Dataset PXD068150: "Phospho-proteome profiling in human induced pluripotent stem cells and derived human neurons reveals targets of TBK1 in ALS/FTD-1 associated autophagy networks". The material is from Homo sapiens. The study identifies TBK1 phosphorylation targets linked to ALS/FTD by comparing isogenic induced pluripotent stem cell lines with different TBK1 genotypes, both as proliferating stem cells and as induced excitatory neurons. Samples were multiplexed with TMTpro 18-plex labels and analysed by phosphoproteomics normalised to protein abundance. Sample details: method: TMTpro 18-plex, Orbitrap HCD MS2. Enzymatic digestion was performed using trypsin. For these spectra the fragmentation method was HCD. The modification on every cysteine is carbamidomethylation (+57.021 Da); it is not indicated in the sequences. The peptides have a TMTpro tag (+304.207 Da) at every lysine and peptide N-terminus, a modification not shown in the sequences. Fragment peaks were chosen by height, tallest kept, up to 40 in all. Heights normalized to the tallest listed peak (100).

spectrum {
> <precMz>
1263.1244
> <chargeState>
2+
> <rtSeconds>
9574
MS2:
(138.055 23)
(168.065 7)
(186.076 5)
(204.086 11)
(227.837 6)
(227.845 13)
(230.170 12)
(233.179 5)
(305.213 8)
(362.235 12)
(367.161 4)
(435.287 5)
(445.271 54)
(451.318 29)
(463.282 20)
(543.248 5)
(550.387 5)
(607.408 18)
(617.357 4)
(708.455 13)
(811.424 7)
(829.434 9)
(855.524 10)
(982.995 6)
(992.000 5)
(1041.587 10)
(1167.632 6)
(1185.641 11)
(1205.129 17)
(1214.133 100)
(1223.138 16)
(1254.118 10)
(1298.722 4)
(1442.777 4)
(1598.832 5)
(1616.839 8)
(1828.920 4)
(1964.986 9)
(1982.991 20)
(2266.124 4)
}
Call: GTPGPDS(ph)SGSLGSGEFTGVK (possible, 45%); alternatively GTPGPDSS(ph)GSLGSGEFTGVK (unlikely, 30%); alternatively GT(ph)PGPDSSGSLGSGEFTGVK (unlikely, 15%); alternatively GTPGPDSSGS(ph)LGSGEFTGVK (unlikely, 5%)
The site of the modification is ambiguous.
Protein: Epidermal growth factor receptor substrate 15-like 1 (EPS15L1, Q9UBC2) | Measured neutral mass: 2524.234 Da
Fragment assignments (top candidate): 1214.133 = prec-H3PO4++; 445.271 = b2-H2O; 451.318 = y1; 463.282 = b2; 607.408 = y3; 708.455 = y4; 362.235 = b1; 1185.641 = y9; 855.524 = y5; 1254.118 = prec-H2O++; 1041.587 = y7; 1964.986 = y18-H3PO4; 829.434 = b6; 305.213 = tag ion; 811.424 = b6-H2O; 1167.632 = y9-H2O; 982.995 = y18-H3PO4++; 550.387 = y2; 435.287 = a2; 1598.832 = y14-H3PO4; 617.357 = b4; 1298.722 = y10; 367.161 = internal PGPD; 1442.777 = y12